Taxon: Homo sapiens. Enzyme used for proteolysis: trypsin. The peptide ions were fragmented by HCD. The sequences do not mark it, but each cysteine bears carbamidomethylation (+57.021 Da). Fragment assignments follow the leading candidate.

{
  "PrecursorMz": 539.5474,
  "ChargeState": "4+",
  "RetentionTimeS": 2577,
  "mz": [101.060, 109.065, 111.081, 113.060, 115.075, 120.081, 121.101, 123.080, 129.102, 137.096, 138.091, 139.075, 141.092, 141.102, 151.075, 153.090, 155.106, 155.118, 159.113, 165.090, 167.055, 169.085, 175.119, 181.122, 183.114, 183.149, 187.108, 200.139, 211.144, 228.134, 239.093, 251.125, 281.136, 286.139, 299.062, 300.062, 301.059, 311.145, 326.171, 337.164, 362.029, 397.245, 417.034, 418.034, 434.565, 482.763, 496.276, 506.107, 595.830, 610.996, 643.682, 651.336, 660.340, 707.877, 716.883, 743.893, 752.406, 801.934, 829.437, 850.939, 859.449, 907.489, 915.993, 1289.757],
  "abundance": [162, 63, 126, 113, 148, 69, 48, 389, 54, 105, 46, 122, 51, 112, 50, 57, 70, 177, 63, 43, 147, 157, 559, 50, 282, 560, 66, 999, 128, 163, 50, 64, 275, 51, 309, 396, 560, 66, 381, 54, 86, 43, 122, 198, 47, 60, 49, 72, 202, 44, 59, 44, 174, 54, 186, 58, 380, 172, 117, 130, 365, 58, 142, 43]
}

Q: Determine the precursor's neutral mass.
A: Applying (m/z − 1.00728) × 4 yields 2154.160 Da.

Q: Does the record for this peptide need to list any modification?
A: No reportable modification.

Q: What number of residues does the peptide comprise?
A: 18 residues long.

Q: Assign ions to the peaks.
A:
* 175.119 = y1
* 595.830 = y9^2
* 660.340 = y10^2
* 716.883 = y11^2
* 752.406 = y12^2
* 801.934 = y13^2
* 859.449 = y14^2
* 915.993 = y15^2
* 610.996 = y15^3
* 482.763 = y16^4
* 228.134 = b2
* 651.336 = y10-H2O^2
* 707.877 = y11-H2O^2
* 743.893 = y12-NH3^2
* 850.939 = y14-NH3^2
* 907.489 = y15-NH3^2
* 200.139 = a2
* 286.139 = internal DVA
* 326.171 = internal PLD
* 496.276 = internal PLDVA

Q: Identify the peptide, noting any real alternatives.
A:
#1 NLPLDVAIECLTLRESRR 0.99